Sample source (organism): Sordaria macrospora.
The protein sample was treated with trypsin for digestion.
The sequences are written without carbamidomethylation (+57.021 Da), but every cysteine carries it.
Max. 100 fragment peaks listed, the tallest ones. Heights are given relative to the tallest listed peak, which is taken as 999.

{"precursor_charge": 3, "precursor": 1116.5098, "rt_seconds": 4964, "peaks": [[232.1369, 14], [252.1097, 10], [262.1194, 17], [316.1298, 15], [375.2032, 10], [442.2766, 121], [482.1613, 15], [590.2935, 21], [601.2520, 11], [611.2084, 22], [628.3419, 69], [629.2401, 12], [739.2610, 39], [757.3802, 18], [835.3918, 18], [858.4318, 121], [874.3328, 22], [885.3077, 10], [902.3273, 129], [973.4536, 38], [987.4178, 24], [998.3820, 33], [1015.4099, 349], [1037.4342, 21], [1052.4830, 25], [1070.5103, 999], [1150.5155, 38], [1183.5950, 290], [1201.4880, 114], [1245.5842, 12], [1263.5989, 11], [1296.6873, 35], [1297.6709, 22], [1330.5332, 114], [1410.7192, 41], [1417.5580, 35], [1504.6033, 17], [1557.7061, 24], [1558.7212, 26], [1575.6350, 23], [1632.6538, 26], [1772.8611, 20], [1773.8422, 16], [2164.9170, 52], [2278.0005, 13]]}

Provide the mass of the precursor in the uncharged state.
3346.508 Da, found by subtracting 1.00728 from the m/z and multiplying the difference by 3.

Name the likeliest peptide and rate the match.
HNDDEQYIWESSAGGTFNIIPDTEGEPLGR - 99%

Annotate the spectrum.
232.14 = y2; 252.11 = b2; 262.12 = int FN; 316.13 = int WE; 375.20 = int FNI; 442.28 = y4; 482.16 = b4; 601.25 = b9²⁺; 611.21 = b5; 628.34 = y6; 629.24 = int PDTEGE; 739.26 = b6; 757.38 = y7; 858.43 = y8; 874.33 = a7; 885.31 = b7-NH3; 902.33 = b7; 973.45 = y9; 987.42 = a8; 998.38 = b8-NH3; 1015.41 = b8; 1070.51 = y10; 1183.60 = y11; 1201.49 = b9; 1296.69 = y12; 1330.53 = b10; 1410.72 = y13; 1417.56 = b11; 1504.60 = b12; 1575.64 = b13; 1632.65 = b14; 1772.86 = y17; 2164.92 = b19; 2278.00 = b20